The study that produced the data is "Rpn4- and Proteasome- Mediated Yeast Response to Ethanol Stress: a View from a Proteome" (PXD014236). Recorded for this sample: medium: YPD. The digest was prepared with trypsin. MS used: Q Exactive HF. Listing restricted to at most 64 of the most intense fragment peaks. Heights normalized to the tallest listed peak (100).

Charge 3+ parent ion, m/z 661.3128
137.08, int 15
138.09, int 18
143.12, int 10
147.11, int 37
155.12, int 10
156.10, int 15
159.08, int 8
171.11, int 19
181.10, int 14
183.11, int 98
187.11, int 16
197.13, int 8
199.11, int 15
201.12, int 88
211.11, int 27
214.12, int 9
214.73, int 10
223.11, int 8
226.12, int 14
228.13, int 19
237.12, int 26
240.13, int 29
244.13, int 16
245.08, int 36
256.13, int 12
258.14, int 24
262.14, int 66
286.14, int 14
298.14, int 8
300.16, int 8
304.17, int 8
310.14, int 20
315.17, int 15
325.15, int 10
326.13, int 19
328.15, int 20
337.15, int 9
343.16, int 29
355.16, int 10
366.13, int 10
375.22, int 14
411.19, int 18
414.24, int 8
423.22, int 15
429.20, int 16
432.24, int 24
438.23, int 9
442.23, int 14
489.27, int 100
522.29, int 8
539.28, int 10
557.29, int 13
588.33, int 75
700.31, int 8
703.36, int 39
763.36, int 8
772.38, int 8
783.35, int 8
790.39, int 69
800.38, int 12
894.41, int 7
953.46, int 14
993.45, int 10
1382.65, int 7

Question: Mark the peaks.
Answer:
  147.11 y1 +K
  262.14 y2 +D
  375.22 y3 +L
  432.24 y4 +G
  489.27 y5 +G
  588.33 y6 +V
  703.36 y7 +D
  790.39 y8 +S
  953.46 y9 +Y
  244.13 y2-H2O
  414.24 y4-H2O
  772.38 y8-H2O
  211.11 b2-H2O
  326.13 b3-H2O
  201.12 a2
  143.12 internal-GL-CO
  171.11 internal-GL
  181.10 internal-PT-H2O
  199.11 internal-PT
  214.12 internal-VGG
  228.13 internal-GGL
  240.13 internal-EK-H2O
  245.08 internal-DE
  258.14 internal-EK
  286.14 internal-GLD
  310.14 internal-PTE-H2O
  328.15 internal-PTE
  343.16 internal-GGLD
  366.13 internal-YSD
  429.20 internal-PTET

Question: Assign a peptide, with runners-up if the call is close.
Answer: EVDEKPTETYSDVGGLDK
Est. probability: 99%

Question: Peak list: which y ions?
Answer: y1, y2, y3, y4, y5, y6, y7, y8 and y9.